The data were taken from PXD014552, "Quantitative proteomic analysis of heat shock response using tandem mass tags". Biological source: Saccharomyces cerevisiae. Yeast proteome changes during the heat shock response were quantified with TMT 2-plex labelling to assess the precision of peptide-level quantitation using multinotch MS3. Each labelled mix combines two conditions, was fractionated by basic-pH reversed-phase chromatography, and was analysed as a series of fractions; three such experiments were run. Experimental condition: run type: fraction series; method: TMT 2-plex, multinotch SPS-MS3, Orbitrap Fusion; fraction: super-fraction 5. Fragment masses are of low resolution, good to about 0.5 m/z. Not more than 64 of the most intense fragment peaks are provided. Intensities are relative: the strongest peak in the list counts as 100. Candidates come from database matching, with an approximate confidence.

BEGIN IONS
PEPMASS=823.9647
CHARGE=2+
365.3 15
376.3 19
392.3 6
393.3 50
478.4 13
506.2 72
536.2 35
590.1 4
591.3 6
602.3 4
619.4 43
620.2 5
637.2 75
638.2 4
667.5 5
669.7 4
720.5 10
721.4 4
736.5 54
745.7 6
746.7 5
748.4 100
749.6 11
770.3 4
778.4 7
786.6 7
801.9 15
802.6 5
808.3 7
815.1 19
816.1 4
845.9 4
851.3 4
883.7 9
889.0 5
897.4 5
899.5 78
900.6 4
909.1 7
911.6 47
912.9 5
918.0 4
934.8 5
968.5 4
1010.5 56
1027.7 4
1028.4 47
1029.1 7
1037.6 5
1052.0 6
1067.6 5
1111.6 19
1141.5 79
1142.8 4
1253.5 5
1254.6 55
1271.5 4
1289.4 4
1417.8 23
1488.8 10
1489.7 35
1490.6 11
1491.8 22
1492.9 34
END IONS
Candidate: [+229.1629]-YILEYVTC[+57.0215]K[+229.1629]
ID confidence: very strong, 99%
Not ruled out: none found
Modifications: a TMT 6/10/11-plex tag on the N-terminus, carbamidomethylation on C8 and a TMT 6/10/11-plex tag on K9 | Formula: C71[13C]8H125N13[15N]2O20S | Mass error: -0.4 ppm | Matched intensity: 74% | Bond coverage: 8 of 8 | Protein's organism: Saccharomyces cerevisiae | Neutral mass: 1645.915 Da | Order taken from the database: none
Marked peaks: [(376.3, "y1 +K[+229.1629]"), (536.2, "y2 +C[+57.0215]"), (637.2, "y3 +T"), (736.5, "y4 +V"), (899.5, "y5 +Y"), (1028.4, "y6 +E"), (1141.5, "y7 +L"), (1254.6, "y8 +I"), (393.3, "b1 +[+229.1629]-Y"), (506.2, "b2 +I"), (619.4, "b3 +L"), (748.4, "b4 +E"), (911.6, "b5 +Y"), (1010.5, "b6 +V"), (1111.6, "b7 +T"), (1271.5, "b8 +C[+57.0215]"), (602.3, "b3-NH3"), (1253.5, "b8-H2O"), (365.3, "a1"), (478.4, "a2"), (720.5, "a4"), (815.1, "p-H2O++"), (638.2, "y3 isotope"), (749.6, "b4 isotope"), (900.6, "y5 isotope")]